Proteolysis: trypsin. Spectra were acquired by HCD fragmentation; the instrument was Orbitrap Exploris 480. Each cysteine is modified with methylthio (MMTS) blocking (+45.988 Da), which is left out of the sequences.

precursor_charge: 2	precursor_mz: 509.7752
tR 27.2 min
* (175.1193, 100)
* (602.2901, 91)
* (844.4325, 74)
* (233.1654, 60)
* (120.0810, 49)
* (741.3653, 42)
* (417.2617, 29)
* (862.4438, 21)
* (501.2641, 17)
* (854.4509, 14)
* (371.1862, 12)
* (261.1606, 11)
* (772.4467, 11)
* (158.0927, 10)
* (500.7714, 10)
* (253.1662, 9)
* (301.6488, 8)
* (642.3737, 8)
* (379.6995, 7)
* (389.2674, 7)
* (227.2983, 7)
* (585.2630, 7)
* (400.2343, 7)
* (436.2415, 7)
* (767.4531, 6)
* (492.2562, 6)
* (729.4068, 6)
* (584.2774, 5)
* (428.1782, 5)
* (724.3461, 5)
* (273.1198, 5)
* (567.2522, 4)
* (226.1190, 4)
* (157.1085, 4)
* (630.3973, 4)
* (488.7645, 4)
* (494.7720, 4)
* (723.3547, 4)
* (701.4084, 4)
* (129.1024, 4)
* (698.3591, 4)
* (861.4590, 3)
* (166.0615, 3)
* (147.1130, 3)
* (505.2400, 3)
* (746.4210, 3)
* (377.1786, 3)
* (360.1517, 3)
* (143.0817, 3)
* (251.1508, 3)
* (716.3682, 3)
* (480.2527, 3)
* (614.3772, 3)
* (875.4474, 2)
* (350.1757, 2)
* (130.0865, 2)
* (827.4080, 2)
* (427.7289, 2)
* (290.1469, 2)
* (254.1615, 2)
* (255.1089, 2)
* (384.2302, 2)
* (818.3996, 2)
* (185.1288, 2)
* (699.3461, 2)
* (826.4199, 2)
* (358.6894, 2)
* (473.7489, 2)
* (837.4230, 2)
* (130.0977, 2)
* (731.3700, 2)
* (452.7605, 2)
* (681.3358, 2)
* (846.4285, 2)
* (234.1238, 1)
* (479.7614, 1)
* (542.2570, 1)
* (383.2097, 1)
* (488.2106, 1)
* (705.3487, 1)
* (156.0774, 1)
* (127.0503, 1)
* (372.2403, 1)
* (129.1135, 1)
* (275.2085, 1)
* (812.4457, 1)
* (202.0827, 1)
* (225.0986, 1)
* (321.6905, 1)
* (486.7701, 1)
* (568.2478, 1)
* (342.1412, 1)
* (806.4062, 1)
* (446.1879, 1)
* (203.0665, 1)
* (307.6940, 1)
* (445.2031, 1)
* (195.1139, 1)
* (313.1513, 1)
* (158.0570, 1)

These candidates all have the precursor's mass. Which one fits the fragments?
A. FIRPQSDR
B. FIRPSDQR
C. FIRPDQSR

The answer is A, FIRPQSDR. Matched b and y ion counts: 14 for A, 11 for B and 9 for C.

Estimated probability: 99%
Fragment ions: imm. F = 120.0810 | imm. R = 129.1135 | y1-H2O = 157.1085 | y1-NH3 = 158.0927 | y1 = 175.1193 | internal-SD = 203.0665 | internal-PQ = 226.1190 | a2 = 233.1654 | internal-RP = 254.1615 | b2 = 261.1606 | y2-NH3 = 273.1198 | y2 = 290.1469 | y5²⁺ = 301.6488 | internal-PQS = 313.1513 | b5²⁺ = 321.6905 | y3-NH3 = 360.1517 | y6-NH3²⁺ = 371.1862 | y3 = 377.1786 | y6²⁺ = 379.6995 | a3 = 389.2674 | b3-NH3 = 400.2343 | b3 = 417.2617 | y7-NH3²⁺ = 427.7289 | internal-PQSD = 428.1782 | y7²⁺ = 436.2415 | y4-NH3 = 488.2106 | parent-H2O²⁺ = 500.7714 | parent-NH3²⁺ = 501.2641 | y4 = 505.2400 | y5-H2O = 584.2774 | y5-NH3 = 585.2630 | y5 = 602.2901 | a5 = 614.3772 | b5 = 642.3737 | a6 = 701.4084 | b6 = 729.4068 | y6-NH3 = 741.3653 | b7-H2O = 826.4199 | b7-NH3 = 827.4080 | b7 = 844.4325 | y7-NH3 = 854.4509